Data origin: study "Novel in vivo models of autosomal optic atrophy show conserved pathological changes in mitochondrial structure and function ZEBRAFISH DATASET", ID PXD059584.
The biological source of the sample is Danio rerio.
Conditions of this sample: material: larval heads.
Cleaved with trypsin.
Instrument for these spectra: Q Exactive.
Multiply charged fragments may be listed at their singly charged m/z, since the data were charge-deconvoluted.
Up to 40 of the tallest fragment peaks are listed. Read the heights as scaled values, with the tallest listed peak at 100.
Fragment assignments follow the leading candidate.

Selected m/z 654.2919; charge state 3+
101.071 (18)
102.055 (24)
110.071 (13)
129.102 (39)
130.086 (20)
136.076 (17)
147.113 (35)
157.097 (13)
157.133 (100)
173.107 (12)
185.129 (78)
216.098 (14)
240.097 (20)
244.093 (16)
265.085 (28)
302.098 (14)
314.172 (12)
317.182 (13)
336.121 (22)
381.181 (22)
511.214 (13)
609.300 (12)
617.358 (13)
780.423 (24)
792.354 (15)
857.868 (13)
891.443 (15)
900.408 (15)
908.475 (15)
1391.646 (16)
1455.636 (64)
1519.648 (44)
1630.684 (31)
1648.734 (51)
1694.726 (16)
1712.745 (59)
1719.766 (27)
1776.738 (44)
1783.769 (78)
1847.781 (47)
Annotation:
ion	m/z
y1 +K	147.113
y3 +SM(+15.99)	381.181
y5 +VE	609.300
y12	1519.648
y14 +EQ	1776.738
y15 +A	1847.781
b2 +LA	185.129
b3 +E	314.172
y1-18	129.102
y1-17	130.086
y3-64	317.182
y12-64	1455.636
y13-17	1630.684
y14-64	1712.745
a2	157.133
Imm-Q	101.071
Imm-E	102.055
Imm-Y	136.076
Top hit: LAEQAERYDEM(+15.99)VESM(+15.99)K (probable)
Formula: C80H129N21O32S2 | Calculated monoisotopic mass: 1959.8554 Da | Mass error: -0.8 ppm | Share of listed intensity explained: 59% | Bonds covered: 7 of 15 | Source protein: 14-3-3 protein epsilon (ywhae2, Q5CZQ1) | Residues: 13-28 | Neutral mass: 1959.854 Da